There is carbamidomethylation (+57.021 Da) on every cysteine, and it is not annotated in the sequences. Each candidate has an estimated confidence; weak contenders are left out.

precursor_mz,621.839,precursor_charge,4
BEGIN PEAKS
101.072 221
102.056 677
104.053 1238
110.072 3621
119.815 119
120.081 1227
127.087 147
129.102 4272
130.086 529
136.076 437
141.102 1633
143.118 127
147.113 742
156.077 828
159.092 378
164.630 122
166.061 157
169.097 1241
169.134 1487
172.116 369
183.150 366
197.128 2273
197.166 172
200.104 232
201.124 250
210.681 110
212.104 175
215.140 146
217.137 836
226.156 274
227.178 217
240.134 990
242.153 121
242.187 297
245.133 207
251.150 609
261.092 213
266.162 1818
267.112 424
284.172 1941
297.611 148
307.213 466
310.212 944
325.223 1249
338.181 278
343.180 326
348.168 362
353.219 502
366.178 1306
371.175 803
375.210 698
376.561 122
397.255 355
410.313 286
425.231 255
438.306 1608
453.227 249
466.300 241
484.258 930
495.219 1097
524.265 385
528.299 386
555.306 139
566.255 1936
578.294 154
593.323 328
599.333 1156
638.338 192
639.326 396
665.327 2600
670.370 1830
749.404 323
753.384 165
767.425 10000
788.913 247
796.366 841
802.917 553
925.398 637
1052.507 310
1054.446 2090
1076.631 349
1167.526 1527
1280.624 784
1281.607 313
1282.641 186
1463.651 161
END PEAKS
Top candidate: DLHEAVMEEIIKPVIPAAMLHK, 99%
Chemical formula: C112H186N28O31S2 | Calculated monoisotopic mass: 2483.3280 Da | Share of listed intensity explained: 84% | Backbone bonds with an ion: 19 of 21 | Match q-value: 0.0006
Peak identities:
ion	m/z
y1	147.113
y2	284.172
y3	397.255
y4	528.299
y5	599.333
y6	670.370
y7	767.425
y10	1076.631
b3	366.178
b4	495.219
b5	566.255
b6	665.327
b7	796.366
b8	925.398
b9	1054.446
b10	1167.526
b11	1280.624
b13^2	753.384
b14^2	802.917
y1-H2O	129.102
y1-NH3	130.086
y2-H2O	266.162
b3-H2O	348.168
a2	201.124
a3	338.181
int. PA-CO	141.102
int. PA	169.097
int. PV-CO	169.134
int. PV	197.128
int. ML-CO	217.137
int. KP	226.156
int. PAA	240.134
int. IK	242.187
int. ML	245.133
int. LH	251.150
int. ME	261.092
int. PVI	310.212
int. KPV	325.223
int. IPAA	353.219
int. PAAM	371.175
int. IKPV	438.306
int. AMLH	453.227
int. PAAML	484.258
imm(E)	102.056
imm(M)	104.053
imm(H)	110.072

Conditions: For digestion, trypsin was used. The instrument in this experiment was Q Exactive. These are deconvoluted peaks, so an ion of higher charge, the precursor included, can appear at its 1+ m/z.